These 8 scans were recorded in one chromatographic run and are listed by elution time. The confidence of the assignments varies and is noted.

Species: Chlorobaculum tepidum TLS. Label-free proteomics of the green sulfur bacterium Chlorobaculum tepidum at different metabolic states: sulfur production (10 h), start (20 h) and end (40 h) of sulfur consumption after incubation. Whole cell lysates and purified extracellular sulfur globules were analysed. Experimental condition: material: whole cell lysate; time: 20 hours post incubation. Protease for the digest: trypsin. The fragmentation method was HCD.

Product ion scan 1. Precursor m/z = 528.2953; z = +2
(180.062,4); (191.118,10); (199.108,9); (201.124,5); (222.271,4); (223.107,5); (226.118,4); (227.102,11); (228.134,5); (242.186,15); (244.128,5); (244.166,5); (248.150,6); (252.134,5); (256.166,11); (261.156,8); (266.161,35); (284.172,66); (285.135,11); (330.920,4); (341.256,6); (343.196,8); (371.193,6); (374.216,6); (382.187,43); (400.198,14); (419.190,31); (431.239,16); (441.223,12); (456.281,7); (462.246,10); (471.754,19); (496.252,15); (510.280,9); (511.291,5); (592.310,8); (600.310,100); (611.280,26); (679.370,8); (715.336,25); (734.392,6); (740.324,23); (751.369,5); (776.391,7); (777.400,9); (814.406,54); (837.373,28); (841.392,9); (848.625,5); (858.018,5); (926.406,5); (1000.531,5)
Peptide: IKVDPEAAGR
Certainty: 99%
Peak assignments:
(180.062,4) [none]; (191.118,10) [none]; (199.108,9) [none]; (201.124,5) [none]; (222.271,4) [none]; (223.107,5) [none]; (226.118,4) [none]; (227.102,11) [none]; (228.134,5) [none]; (242.186,15) [b2]; (244.128,5) [none]; (244.166,5) [none]; (248.150,6) [none]; (252.134,5) [y5^2+]; (256.166,11) [none]; (261.156,8) [none]; (266.161,35) [none]; (284.172,66) [none]; (285.135,11) [none]; (330.920,4) [none]; (341.256,6) [b3]; (343.196,8) [int(KVD)]; (371.193,6) [none]; (374.216,6) [y4]; (382.187,43) [none]; (400.198,14) [none]; (419.190,31) [none]; (431.239,16) [none]; (441.223,12) [none]; (456.281,7) [b4]; (462.246,10) [none]; (471.754,19) [y9^2+]; (496.252,15) [none]; (510.280,9) [none]; (511.291,5) [none]; (592.310,8) [none]; (600.310,100) [y6]; (611.280,26) [none]; (679.370,8) [none]; (715.336,25) [y7]; (734.392,6) [none]; (740.324,23) [none]; (751.369,5) [none]; (776.391,7) [none]; (777.400,9) [none]; (814.406,54) [y8]; (837.373,28) [none]; (841.392,9) [none]; (848.625,5) [none]; (858.018,5) [none]; (926.406,5) [none]; (1000.531,5) [none]

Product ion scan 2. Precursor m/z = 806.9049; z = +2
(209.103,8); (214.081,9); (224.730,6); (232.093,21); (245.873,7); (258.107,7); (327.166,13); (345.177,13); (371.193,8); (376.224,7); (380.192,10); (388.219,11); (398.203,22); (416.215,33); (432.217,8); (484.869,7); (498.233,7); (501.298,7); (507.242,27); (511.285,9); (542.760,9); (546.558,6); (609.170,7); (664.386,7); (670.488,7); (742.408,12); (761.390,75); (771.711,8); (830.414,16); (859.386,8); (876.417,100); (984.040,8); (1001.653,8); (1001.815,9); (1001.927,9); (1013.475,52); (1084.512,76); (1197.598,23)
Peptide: SGSLAIAHN[Deamidated]GNLTNSR
Certainty: 90%
Peak assignments:
(209.103,8) [int(AH)]; (214.081,9) [b3-H2O]; (224.730,6) [none]; (232.093,21) [b3]; (245.873,7) [none]; (258.107,7) [none]; (327.166,13) [b4-H2O]; (345.177,13) [b4]; (371.193,8) [none]; (376.224,7) [none]; (380.192,10) [none]; (388.219,11) [a5]; (398.203,22) [b5-H2O]; (416.215,33) [b5]; (432.217,8) [none]; (484.869,7) [none]; (498.233,7) [y9-H2O^2+]; (501.298,7) [none]; (507.242,27) [y9^2+]; (511.285,9) [b6-H2O]; (542.760,9) [y10^2+]; (546.558,6) [none]; (609.170,7) [none]; (664.386,7) [none]; (670.488,7) [none]; (742.408,12) [none]; (761.390,75) [y7]; (771.711,8) [none]; (830.414,16) [none]; (859.386,8) [y8-NH3]; (876.417,100) [y8]; (984.040,8) [none]; (1001.653,8) [none]; (1001.815,9) [none]; (1001.927,9) [none]; (1013.475,52) [y9]; (1084.512,76) [y10]; (1197.598,23) [y11]

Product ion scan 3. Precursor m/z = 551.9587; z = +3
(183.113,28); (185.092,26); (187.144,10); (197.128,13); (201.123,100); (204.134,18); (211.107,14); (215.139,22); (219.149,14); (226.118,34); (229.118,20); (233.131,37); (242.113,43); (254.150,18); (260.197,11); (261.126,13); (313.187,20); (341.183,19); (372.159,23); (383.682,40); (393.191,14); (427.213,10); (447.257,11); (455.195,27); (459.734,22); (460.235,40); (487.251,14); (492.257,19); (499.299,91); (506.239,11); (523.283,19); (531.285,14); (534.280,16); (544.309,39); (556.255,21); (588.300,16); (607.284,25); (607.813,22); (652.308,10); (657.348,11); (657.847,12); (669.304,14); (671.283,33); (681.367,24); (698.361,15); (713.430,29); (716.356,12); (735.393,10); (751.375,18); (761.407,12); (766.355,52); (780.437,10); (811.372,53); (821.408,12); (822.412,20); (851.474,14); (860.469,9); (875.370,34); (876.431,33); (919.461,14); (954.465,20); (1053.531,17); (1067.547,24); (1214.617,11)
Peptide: SPGVVFSEAVHPN[Deamidated]GKK
Certainty: 80%
Lower-ranked matches: other (confidence 20%)
Peak assignments:
(183.113,28) [none]; (185.092,26) [b2]; (187.144,10) [none]; (197.128,13) [none]; (201.123,100) [none]; (204.134,18) [none]; (211.107,14) [none]; (215.139,22) [none]; (219.149,14) [none]; (226.118,34) [none]; (229.118,20) [none]; (233.131,37) [none]; (242.113,43) [b3]; (254.150,18) [none]; (260.197,11) [none]; (261.126,13) [none]; (313.187,20) [a4]; (341.183,19) [b4]; (372.159,23) [none]; (383.682,40) [none]; (393.191,14) [none]; (427.213,10) [none]; (447.257,11) [y4]; (455.195,27) [none]; (459.734,22) [none]; (460.235,40) [none]; (487.251,14) [none]; (492.257,19) [none]; (499.299,91) [none]; (506.239,11) [none]; (523.283,19) [none]; (531.285,14) [none]; (534.280,16) [y10^2+]; (544.309,39) [y5]; (556.255,21) [none]; (588.300,16) [none]; (607.284,25) [none]; (607.813,22) [y11^2+]; (652.308,10) [none]; (657.348,11) [y12^2+]; (657.847,12) [y12^2+ 13C]; (669.304,14) [none]; (671.283,33) [none]; (681.367,24) [y6]; (698.361,15) [y13-NH3^2+]; (713.430,29) [none]; (716.356,12) [none]; (735.393,10) [y14^2+]; (751.375,18) [none]; (761.407,12) [none]; (766.355,52) [none]; (780.437,10) [y7]; (811.372,53) [none]; (821.408,12) [none]; (822.412,20) [none]; (851.474,14) [y8]; (860.469,9) [none]; (875.370,34) [none]; (876.431,33) [none]; (919.461,14) [none]; (954.465,20) [none]; (1053.531,17) [none]; (1067.547,24) [y10]; (1214.617,11) [y11]

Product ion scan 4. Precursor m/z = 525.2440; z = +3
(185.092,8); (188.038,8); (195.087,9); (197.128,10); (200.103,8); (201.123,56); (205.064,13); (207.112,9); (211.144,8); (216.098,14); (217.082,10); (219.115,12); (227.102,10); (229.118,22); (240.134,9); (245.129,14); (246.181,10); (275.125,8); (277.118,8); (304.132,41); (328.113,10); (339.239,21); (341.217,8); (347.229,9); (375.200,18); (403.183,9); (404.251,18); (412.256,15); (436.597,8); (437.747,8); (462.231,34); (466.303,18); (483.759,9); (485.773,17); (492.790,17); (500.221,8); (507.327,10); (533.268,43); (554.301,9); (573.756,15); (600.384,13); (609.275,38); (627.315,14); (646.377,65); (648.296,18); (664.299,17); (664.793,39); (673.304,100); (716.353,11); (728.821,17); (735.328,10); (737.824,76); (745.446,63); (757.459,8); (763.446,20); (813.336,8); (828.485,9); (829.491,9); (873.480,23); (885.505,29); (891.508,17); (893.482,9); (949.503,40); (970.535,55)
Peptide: VEQAFELSDASAER and a sodium ion in place of a proton (+21.982 Da), position not fixed by the fragments
Certainty: 90%
Peak assignments:
(185.092,8) [none]; (188.038,8) [none]; (195.087,9) [none]; (197.128,10) [none]; (200.103,8) [none]; (201.123,56) [a2]; (205.064,13) [none]; (207.112,9) [none]; (211.144,8) [none]; (216.098,14) [none]; (217.082,10) [none]; (219.115,12) [none]; (227.102,10) [none]; (229.118,22) [b2]; (240.134,9) [none]; (245.129,14) [none]; (246.181,10) [none]; (275.125,8) [none]; (277.118,8) [none]; (304.132,41) [none]; (328.113,10) [none]; (339.239,21) [none]; (341.217,8) [none]; (347.229,9) [none]; (375.200,18) [y3]; (403.183,9) [none]; (404.251,18) [none]; (412.256,15) [none]; (436.597,8) [none]; (437.747,8) [none]; (462.231,34) [y4]; (466.303,18) [none]; (483.759,9) [none]; (485.773,17) [none]; (492.790,17) [none]; (500.221,8) [y9^2+]; (507.327,10) [none]; (533.268,43) [y5]; (554.301,9) [none]; (573.756,15) [y10^2+]; (600.384,13) [none]; (609.275,38) [y11^2+]; (627.315,14) [none]; (646.377,65) [none]; (648.296,18) [y6]; (664.299,17) [y12-H2O^2+]; (664.793,39) [y12-NH3^2+]; (673.304,100) [y12^2+]; (716.353,11) [none]; (728.821,17) [y13-H2O^2+]; (735.328,10) [y7]; (737.824,76) [y13^2+]; (745.446,63) [none]; (757.459,8) [none]; (763.446,20) [none]; (813.336,8) [none]; (828.485,9) [none]; (829.491,9) [none]; (873.480,23) [none]; (885.505,29) [none]; (891.508,17) [none]; (893.482,9) [none]; (949.503,40) [none]; (970.535,55) [none]

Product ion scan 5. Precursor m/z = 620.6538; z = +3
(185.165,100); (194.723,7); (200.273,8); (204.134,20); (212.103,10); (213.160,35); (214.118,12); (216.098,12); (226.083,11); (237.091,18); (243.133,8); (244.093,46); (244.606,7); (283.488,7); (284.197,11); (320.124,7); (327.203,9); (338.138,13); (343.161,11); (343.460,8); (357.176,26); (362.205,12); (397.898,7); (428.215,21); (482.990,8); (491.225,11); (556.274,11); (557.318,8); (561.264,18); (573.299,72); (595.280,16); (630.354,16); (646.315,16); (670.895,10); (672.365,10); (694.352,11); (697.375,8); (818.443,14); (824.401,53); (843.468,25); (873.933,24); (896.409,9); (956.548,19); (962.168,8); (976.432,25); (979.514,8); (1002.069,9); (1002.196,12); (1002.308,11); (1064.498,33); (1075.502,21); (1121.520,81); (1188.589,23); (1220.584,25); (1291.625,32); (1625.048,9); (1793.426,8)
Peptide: IVNELAVGPASDVPNGTGK with a sodium ion in place of a proton (+21.982 Da); the site is not settled
Certainty: 90%
Peak assignments:
(185.165,100) [a2]; (194.723,7) [none]; (200.273,8) [none]; (204.134,20) [y2]; (212.103,10) [int(PN)]; (213.160,35) [b2]; (214.118,12) [int(VN)]; (216.098,12) [int(GTG)]; (226.083,11) [int(NE-H2O)]; (237.091,18) [none]; (243.133,8) [int(EL)]; (244.093,46) [int(NE)]; (244.606,7) [none]; (283.488,7) [none]; (284.197,11) [int(LAV)]; (320.124,7) [none]; (327.203,9) [b3]; (338.138,13) [none]; (343.161,11) [int(VNE)]; (343.460,8) [none]; (357.176,26) [int(NEL)]; (362.205,12) [y4]; (397.898,7) [none]; (428.215,21) [int(NELA)]; (482.990,8) [none]; (491.225,11) [none]; (556.274,11) [y6-NH3]; (557.318,8) [none]; (561.264,18) [y12^2+]; (573.299,72) [y6]; (595.280,16) [none]; (630.354,16) [none]; (646.315,16) [y14^2+]; (670.895,10) [none]; (672.365,10) [y7]; (694.352,11) [y15-NH3^2+]; (697.375,8) [none]; (818.443,14) [none]; (824.401,53) [y17^2+]; (843.468,25) [none]; (873.933,24) [y18^2+]; (896.409,9) [y9]; (956.548,19) [none]; (962.168,8) [none]; (976.432,25) [none]; (979.514,8) [none]; (1002.069,9) [none]; (1002.196,12) [none]; (1002.308,11) [none]; (1064.498,33) [y11]; (1075.502,21) [none]; (1121.520,81) [y12]; (1188.589,23) [b12]; (1220.584,25) [y13]; (1291.625,32) [y14]; (1625.048,9) [none]; (1793.426,8) [none]

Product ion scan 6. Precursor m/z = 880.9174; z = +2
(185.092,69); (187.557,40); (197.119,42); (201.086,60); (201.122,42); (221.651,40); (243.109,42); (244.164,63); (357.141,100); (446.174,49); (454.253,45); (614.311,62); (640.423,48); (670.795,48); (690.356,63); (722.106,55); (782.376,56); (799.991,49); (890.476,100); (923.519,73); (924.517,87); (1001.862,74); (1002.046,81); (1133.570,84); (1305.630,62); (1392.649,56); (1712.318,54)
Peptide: AAEPSGDGWTVNQW[Oxidation]VK
Certainty: 35%
Lower-ranked matches: other (confidence 65%)
Peak assignments:
(185.092,69) [none]; (187.557,40) [none]; (197.119,42) [none]; (201.086,60) [none]; (201.122,42) [none]; (221.651,40) [none]; (243.109,42) [none]; (244.164,63) [none]; (357.141,100) [int(PSGD)]; (446.174,49) [none]; (454.253,45) [none]; (614.311,62) [none]; (640.423,48) [none]; (670.795,48) [none]; (690.356,63) [y5]; (722.106,55) [none]; (782.376,56) [none]; (799.991,49) [none]; (890.476,100) [y7]; (923.519,73) [none]; (924.517,87) [none]; (1001.862,74) [none]; (1002.046,81) [none]; (1133.570,84) [y9]; (1305.630,62) [y11]; (1392.649,56) [y12]; (1712.318,54) [none]

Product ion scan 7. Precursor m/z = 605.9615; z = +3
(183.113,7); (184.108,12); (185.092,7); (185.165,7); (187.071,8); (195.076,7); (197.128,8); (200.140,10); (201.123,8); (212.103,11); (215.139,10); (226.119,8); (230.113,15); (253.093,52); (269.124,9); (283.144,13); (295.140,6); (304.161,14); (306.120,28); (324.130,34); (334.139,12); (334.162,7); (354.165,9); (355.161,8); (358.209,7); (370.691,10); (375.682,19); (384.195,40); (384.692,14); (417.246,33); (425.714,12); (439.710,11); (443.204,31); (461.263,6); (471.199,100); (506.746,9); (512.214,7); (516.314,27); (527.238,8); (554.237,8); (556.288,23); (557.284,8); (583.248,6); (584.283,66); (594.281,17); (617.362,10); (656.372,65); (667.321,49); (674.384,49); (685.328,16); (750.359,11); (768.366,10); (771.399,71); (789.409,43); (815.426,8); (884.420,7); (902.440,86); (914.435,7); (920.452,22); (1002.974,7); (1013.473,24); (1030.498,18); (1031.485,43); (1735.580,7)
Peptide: HDAFLTTQMD[Dehydrated]GTVIER
Certainty: 70%
Lower-ranked matches: HDAFLTT[Dehydrated]QMDGTVIER (confidence 15%); other (confidence 15%)
Peak assignments, taking the likeliest candidate:
(183.113,7) [int(TV-H2O)]; (184.108,12) [none]; (185.092,7) [none]; (185.165,7) [none]; (187.071,8) [int(DA)]; (195.076,7) [none]; (197.128,8) [int(LT-H2O)]; (200.140,10) [none]; (201.123,8) [int(TV)]; (212.103,11) [int(TQ-H2O)]; (215.139,10) [int(LT)]; (226.119,8) [none]; (230.113,15) [int(TQ)]; (253.093,52) [b2]; (269.124,9) [none]; (283.144,13) [none]; (295.140,6) [none]; (304.161,14) [y2]; (306.120,28) [b3-H2O]; (324.130,34) [b3]; (334.139,12) [int(DAF)]; (334.162,7) [b6-H2O^2+]; (354.165,9) [none]; (355.161,8) [int(D[Dehydrated]GTV)]; (358.209,7) [none]; (370.691,10) [none]; (375.682,19) [none]; (384.195,40) [none]; (384.692,14) [b7-H2O^2+]; (417.246,33) [y3]; (425.714,12) [none]; (439.710,11) [none]; (443.204,31) [a4]; (461.263,6) [none]; (471.199,100) [b4]; (506.746,9) [y9-H2O^2+]; (512.214,7) [none]; (516.314,27) [y4]; (527.238,8) [none]; (554.237,8) [none]; (556.288,23) [a5]; (557.284,8) [none]; (583.248,6) [none]; (584.283,66) [b5]; (594.281,17) [none]; (617.362,10) [y5]; (656.372,65) [y6-H2O]; (667.321,49) [b6-H2O]; (674.384,49) [y6]; (685.328,16) [b6]; (750.359,11) [none]; (768.366,10) [b7-H2O]; (771.399,71) [y7]; (789.409,43) [none]; (815.426,8) [none]; (884.420,7) [none]; (902.440,86) [y8]; (914.435,7) [b8]; (920.452,22) [none]; (1002.974,7) [none]; (1013.473,24) [y9-NH3]; (1030.498,18) [y9]; (1031.485,43) [none]; (1735.580,7) [none]

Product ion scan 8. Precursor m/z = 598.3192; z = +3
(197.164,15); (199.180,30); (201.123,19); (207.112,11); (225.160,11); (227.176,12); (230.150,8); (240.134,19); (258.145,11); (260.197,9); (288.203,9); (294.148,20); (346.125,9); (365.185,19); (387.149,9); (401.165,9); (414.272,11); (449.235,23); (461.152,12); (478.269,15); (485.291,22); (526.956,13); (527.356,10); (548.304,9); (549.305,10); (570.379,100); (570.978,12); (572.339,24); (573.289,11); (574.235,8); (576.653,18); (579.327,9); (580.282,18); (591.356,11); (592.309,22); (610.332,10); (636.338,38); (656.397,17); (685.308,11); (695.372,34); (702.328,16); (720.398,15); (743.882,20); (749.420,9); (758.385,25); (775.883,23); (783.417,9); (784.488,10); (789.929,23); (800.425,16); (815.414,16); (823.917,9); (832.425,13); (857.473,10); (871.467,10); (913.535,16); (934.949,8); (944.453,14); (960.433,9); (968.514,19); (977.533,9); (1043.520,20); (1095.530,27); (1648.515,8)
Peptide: KLDTDEIEKELLAM[Oxidation]K at M+1
Certainty: 99%
Peak assignments:
(197.164,15) [none]; (199.180,30) [none]; (201.123,19) [none]; (207.112,11) [none]; (225.160,11) [b2-NH3]; (227.176,12) [none]; (230.150,8) [y2-CH4SO]; (240.134,19) [none]; (258.145,11) [none]; (260.197,9) [none]; (288.203,9) [none]; (294.148,20) [y2]; (346.125,9) [int(TDE)]; (365.185,19) [y3]; (387.149,9) [none]; (401.165,9) [none]; (414.272,11) [y4-CH4SO]; (449.235,23) [none]; (461.152,12) [int(DTDE)]; (478.269,15) [y4]; (485.291,22) [none]; (526.956,13) [none]; (527.356,10) [y5-CH4SO]; (548.304,9) [none]; (549.305,10) [none]; (570.379,100) [none]; (570.978,12) [none]; (572.339,24) [none]; (573.289,11) [b5]; (574.235,8) [none]; (576.653,18) [parent-CH4SO^3+]; (579.327,9) [none]; (580.282,18) [none]; (591.356,11) [y5]; (592.309,22) [parent-NH3^3+]; (610.332,10) [y10^2+]; (636.338,38) [none]; (656.397,17) [y6-CH4SO]; (685.308,11) [b6-NH3]; (695.372,34) [none]; (702.328,16) [b6]; (720.398,15) [y6]; (743.882,20) [y13-CH4SO^2+]; (749.420,9) [none]; (758.385,25) [none]; (775.883,23) [y13^2+]; (783.417,9) [none]; (784.488,10) [y7-CH4SO]; (789.929,23) [none]; (800.425,16) [y14-CH4SO^2+]; (815.414,16) [b7]; (823.917,9) [y14-NH3^2+]; (832.425,13) [y14^2+]; (857.473,10) [none]; (871.467,10) [none]; (913.535,16) [y8-CH4SO]; (934.949,8) [none]; (944.453,14) [b8]; (960.433,9) [none]; (968.514,19) [none]; (977.533,9) [y8]; (1043.520,20) [none]; (1095.530,27) [none]; (1648.515,8) [none]